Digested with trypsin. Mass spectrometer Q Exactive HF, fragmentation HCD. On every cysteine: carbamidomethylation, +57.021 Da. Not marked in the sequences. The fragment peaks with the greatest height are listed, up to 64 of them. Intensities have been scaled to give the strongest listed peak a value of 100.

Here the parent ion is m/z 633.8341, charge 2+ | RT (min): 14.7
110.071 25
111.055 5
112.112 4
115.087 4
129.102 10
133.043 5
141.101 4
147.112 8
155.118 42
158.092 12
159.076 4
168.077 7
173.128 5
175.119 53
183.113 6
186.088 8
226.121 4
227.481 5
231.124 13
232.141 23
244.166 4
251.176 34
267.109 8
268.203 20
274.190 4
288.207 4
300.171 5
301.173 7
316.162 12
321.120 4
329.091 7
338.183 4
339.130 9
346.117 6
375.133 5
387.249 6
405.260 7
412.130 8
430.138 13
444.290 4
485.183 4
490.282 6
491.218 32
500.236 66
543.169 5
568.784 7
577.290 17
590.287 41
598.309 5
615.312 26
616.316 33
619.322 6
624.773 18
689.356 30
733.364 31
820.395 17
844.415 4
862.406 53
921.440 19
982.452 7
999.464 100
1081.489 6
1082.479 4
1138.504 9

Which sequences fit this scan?
LKYENEMALR - high, 90%

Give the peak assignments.
y7 at 862.406; y1 at 175.119; y6 at 733.364; y9 2+ at 577.290; b5-NH3 2+ at 316.162; y1-NH3 at 158.092; y4 at 490.282; y5 at 619.322; int NEM at 375.133; y2 at 288.207
Further peaks fit a co-eluting peptide: QGCTMVVGSDGR, charge 2, m/z 633.78; its peaks: b2 at 186.088; y2 at 232.141; b3 at 346.117; y5 at 491.218; y6 at 590.287; y7 at 689.356; y8 at 820.395; y9 at 921.440; y11 at 1138.504